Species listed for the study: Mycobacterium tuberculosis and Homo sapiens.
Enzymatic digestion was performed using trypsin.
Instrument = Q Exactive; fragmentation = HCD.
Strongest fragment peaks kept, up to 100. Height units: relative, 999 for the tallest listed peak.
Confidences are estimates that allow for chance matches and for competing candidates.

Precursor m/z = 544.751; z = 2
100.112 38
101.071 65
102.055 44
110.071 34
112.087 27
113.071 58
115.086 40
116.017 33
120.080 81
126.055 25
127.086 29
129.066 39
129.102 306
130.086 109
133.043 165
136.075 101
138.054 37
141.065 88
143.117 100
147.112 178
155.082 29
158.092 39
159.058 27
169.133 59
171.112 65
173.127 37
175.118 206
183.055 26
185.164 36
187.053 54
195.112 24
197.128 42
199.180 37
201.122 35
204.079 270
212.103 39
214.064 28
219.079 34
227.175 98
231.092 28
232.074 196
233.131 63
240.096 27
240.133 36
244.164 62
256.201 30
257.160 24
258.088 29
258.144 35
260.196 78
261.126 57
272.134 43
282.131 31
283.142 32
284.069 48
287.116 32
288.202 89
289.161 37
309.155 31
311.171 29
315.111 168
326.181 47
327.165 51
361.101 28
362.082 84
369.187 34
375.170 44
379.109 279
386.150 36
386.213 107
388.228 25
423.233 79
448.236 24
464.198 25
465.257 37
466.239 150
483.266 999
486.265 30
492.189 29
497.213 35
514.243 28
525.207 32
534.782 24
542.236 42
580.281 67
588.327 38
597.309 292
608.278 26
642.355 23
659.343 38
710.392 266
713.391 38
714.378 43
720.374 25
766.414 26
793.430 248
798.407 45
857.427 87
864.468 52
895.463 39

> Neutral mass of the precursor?
1087.487 Da, from (m/z − 1.00728) × 2.

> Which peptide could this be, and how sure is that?
C(cam)AM(ox)LNPPNR
Probability: 99%

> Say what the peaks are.
Imm-R-NH3 at 112.087, a1+ at 133.043, y1-NH3+ at 158.092, y1+ at 175.118, int PP at 195.112, a2+ at 204.079, int NP at 212.103, b2-H2O+ at 214.064, int AM(ox) at 219.079, b2+ at 232.074, int M(ox)L-CO at 233.131, int M(ox)L at 261.126, y2-NH3+ at 272.134, y2+ at 289.161, int NPP at 309.155, b3-CH4SO+ at 315.111, b3-H2O+ at 361.101, y3-NH3+ at 369.187, int M(ox)LN at 375.170, b3+ at 379.109, y3+ at 386.213, a4+ at 464.198, y4-H2O+ at 465.257, y4-NH3+ at 466.239, y4+ at 483.266, b4+ at 492.189, b5-CH4SO+ at 542.236, y5-NH3+ at 580.281, y5+ at 597.309, y6+ at 710.392, y7-CH4SO+ at 793.430, y7+ at 857.427, y8-CH4SO+ at 864.468

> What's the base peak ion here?
What appears at m/z 483.266 is y4+, namely the last 4 residues (PPNR), charge 1+.

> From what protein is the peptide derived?
Elafin (PI3, P19957, Homo sapiens), residues 83 to 91.

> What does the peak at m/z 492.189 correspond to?
The identity of the m/z 492.189 peak is b4+: the first 4 residues (CAML), charge 1+.